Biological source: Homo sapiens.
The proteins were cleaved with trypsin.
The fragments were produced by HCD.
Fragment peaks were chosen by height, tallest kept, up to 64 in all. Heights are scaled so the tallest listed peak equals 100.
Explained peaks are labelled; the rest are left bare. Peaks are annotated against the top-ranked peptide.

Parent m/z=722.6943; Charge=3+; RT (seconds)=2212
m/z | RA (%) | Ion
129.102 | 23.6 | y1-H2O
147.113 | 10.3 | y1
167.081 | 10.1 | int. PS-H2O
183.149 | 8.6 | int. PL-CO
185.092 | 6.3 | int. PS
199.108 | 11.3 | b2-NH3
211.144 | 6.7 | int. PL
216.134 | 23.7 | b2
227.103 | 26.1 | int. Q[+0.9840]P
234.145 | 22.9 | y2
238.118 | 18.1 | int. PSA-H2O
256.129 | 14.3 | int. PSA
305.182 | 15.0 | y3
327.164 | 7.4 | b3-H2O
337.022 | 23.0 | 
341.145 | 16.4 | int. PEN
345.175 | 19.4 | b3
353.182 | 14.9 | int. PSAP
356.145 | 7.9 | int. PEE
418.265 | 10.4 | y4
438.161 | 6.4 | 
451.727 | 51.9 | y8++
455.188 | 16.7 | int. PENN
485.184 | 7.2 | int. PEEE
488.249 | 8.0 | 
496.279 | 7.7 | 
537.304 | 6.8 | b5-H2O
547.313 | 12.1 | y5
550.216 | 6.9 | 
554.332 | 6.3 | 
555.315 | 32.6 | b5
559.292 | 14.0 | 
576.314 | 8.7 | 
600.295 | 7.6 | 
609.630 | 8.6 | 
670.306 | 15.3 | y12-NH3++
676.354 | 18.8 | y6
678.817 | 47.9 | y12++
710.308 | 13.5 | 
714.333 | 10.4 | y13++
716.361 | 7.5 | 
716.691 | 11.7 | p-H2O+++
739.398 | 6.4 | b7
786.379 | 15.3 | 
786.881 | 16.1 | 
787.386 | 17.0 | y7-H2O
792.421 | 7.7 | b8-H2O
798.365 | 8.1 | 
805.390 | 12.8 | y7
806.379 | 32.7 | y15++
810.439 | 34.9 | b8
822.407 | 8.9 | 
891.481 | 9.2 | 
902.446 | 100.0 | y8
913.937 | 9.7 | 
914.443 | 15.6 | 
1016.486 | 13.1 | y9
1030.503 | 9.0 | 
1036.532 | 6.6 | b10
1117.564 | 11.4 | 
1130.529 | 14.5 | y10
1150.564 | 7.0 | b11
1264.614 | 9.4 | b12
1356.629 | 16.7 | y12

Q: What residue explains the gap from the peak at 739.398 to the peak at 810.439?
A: The gap equals 71.041 and corresponds to alanine (A), which has a residue mass of 71.037.

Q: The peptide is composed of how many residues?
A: Residue count: 20.

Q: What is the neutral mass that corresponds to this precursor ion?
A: That works out to 2165.061 Da: (m/z − 1.00728) × 3.

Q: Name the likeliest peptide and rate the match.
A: SKQ[+0.9840]PLPSAPENNPEEELASK - very high, 99%

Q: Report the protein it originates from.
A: Aurora kinase A (AURKA, O14965), residues 98 to 117.

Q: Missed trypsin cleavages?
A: 1, on the C-terminal side of K2.

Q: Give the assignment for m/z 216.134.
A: m/z 216.134 is assigned as b2, that is, the first 2 residues (SK), charge 1+.

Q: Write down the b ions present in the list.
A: b2, b3, b5, b7, b8, b10, b11 and b12.